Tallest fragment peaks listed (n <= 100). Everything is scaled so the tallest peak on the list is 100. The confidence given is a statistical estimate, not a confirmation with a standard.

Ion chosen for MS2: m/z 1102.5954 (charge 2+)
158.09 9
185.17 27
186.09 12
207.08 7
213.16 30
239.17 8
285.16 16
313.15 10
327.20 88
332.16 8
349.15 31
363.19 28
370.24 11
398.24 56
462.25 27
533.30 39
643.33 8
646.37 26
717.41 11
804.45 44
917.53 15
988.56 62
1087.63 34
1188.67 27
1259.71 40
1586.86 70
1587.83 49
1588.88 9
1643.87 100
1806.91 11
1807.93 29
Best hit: IVNAYGPTEATVALSALAVTDK (almost certain)
PTMs: none
Molecular formula: C98H162N24O33
Precursor mass error: +1.2 ppm
Intensity explained: 85%
Cleavages seen: 16 of 21
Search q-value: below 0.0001
Organism: Streptococcus mutans
Observed mass: 2203.176 Da
Order taken from the database: I1-V2, P7-E9, T20-K22
Annotation: 1643.87 [y(17)], 327.20 [b(3)], 1586.86 [y(16)], 988.56 [y(10)], 398.24 [b(4)], 804.45 [y(8)], 1259.71 [y(13)], 533.30 [y(5)], 1087.63 [y(11)], 349.15 [internal NAY], 213.16 [b(2)], 363.19 [y(3)], 1188.67 [y(12)], 185.17 [a(2)], 462.25 [y(4)], 646.37 [y(6)], 285.16 [internal VNA], 917.53 [y(9)], 186.09 [internal NA], 717.41 [y(7)], 370.24 [a(4)], 158.09 [internal NA-CO]

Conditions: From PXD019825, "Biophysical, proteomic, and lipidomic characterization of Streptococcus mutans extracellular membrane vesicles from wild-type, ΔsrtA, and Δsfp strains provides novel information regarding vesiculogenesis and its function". Source species: Streptococcus mutans serotype C. For digestion, trypsin was used. Source instrument: Q Exactive HF.